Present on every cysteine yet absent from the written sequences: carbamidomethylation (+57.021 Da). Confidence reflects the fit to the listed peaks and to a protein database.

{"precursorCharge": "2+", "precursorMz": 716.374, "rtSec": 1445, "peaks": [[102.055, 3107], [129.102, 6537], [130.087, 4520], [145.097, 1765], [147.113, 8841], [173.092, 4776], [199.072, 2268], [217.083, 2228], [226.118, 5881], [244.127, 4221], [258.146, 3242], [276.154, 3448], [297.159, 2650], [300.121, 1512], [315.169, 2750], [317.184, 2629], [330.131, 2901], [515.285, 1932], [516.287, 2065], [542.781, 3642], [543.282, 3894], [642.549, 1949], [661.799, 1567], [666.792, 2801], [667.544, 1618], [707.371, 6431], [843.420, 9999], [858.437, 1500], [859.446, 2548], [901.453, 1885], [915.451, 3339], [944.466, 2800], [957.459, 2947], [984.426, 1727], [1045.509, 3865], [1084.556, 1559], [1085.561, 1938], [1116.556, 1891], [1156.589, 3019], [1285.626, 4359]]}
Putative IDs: {"EEAIQRQSTLEK": "highly likely, 90%"}
Modifications: none; Chemical formula: C59H102N18O23; Calculated mass: 1430.7365 Da; Matched intensity: 35%; Cleavages seen: 3 of 11; Protein: Formin-like protein 2 (FMNL2, Q96PY5); Location: 459-470
Marked peaks: 102.055 a1; 129.102 y1-H2O; 130.087 y1-NH3; 147.113 y1; 258.146 y2-H2O; 276.154 y2; 330.131 b3; 707.371 prec-H2O^2+; 1156.589 b10; 1285.626 b11

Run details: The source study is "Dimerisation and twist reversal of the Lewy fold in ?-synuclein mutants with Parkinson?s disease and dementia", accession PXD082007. Sample organism: Homo sapiens. Sample conditions: material: brain; extract: sarkosyl-insoluble fraction; method: label-free LC-MS/MS, Q Exactive Plus. Peptides were produced with trypsin as the protease. The fragments were produced by HCD.